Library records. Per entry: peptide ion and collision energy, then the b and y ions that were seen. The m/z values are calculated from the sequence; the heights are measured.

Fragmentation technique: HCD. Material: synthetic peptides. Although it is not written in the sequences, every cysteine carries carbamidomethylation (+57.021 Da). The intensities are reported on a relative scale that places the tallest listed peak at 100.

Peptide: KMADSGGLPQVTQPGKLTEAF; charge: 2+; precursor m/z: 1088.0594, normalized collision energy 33
166.086 5 y(1)+
237.123 4 y(2)+
260.143 6 b(2)+
331.180 12 b(3)+
366.166 1 y(3)+
446.207 28 b(4)+
467.214 2 y(4)+
493.242 3 b(10)++
533.239 6 b(5)+
542.776 2 b(11)++
580.298 2 y(5)+
590.260 4 b(6)+
593.300 2 b(12)++
647.282 17 b(7)+
657.330 1 b(13)++
708.380 11 y(13)++
708.393 11 y(6)+
760.366 100 b(8)+
765.414 6 y(7)+
854.956 8 b(17)++
857.419 5 b(9)+
862.467 90 y(8)+
905.480 4 b(18)++
970.001 4 b(19)++
985.477 15 b(10)+
990.525 3 y(9)+
1005.520 2 b(20)++
1084.546 18 b(11)+
1091.573 8 y(10)+
1185.593 9 b(12)+
1190.642 5 y(11)+
1313.652 22 b(13)+
1415.753 14 y(13)+

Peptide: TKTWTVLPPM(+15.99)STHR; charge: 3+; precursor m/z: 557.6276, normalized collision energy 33
175.119 10 y(1)+
230.150 13 b(2)+
250.632 1 y(4)++
312.178 2 y(2)+
324.150 1 y(5)++
331.198 5 b(3)+
359.200 1 b(6)++
372.677 21 y(6)++
413.226 2 y(3)+
415.742 1 b(7)++
421.203 100 y(7)++
464.269 1 b(8)++
477.745 3 y(8)++
500.258 11 y(4)+
517.277 3 b(4)+
527.279 1 y(9)++
618.325 6 b(5)+
647.293 7 y(5)+
680.352 30 b(12)++
717.393 22 b(6)+
744.346 38 y(6)+
830.477 13 b(7)+
841.398 50 y(7)+
954.483 7 y(8)+
1053.551 2 y(9)+
1154.599 2 y(10)+

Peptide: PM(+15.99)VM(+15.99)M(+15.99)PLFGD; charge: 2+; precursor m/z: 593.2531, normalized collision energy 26
134.045 22 y(1)+
191.066 38 y(2)+
338.135 28 y(3)+
548.271 30 y(5)+
638.235 89 b(5)+
848.371 100 b(7)+
995.440 23 b(8)+

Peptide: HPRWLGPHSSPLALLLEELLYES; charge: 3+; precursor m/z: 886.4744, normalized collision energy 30
106.050 1 y(1)+
235.092 4 y(2)+
235.119 6 b(2)+
398.156 9 y(3)+
491.262 3 b(8)++
578.294 3 b(10)++
683.362 6 b(12)++
690.383 4 b(5)+
718.881 38 b(13)++
747.405 5 b(6)+
775.423 91 b(14)++
831.965 100 b(15)++
888.507 34 b(16)++
953.028 26 b(17)++
981.517 4 b(8)+
1017.550 78 b(18)++
1074.092 42 b(19)++
1130.634 18 b(20)++
1155.581 2 b(10)+
1212.152 5 y(21)++
1212.165 5 b(21)++

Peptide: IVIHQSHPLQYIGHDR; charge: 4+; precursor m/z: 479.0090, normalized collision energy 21
175.119 2 y(1)+
213.160 21 b(2)+
214.106 1 y(3)++
242.617 3 y(4)++
326.244 2 b(3)+
366.861 10 y(9)+++
408.230 5 b(7)++
412.548 1 y(10)+++
427.205 2 y(3)+
441.558 3 y(11)+++
444.720 1 y(7)++
463.303 1 b(4)+
484.226 18 y(4)+
496.277 1 b(13)+++
529.931 27 y(13)+++
549.788 14 y(9)++
567.625 100 y(14)+++
577.327 8 b(10)++
580.306 1 b(15)+++
597.310 6 y(5)+
600.648 23 y(15)+++
618.318 5 y(10)++
658.859 15 b(11)++
661.834 5 y(11)++
715.401 1 b(12)++
725.863 5 y(12)++
760.374 2 y(6)+
794.392 1 y(13)++
815.452 2 b(7)+
888.432 2 y(7)+

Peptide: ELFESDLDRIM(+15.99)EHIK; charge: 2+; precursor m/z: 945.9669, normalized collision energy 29
147.113 6 y(1)+
260.197 9 y(2)+
397.256 13 y(3)+
519.245 7 b(4)+
585.819 8 y(9)++
686.848 13 y(11)++
721.304 8 b(6)+
816.372 100 b(13)++
824.904 9 y(13)++
872.914 62 b(14)++
881.446 10 y(14)++
942.519 11 y(7)+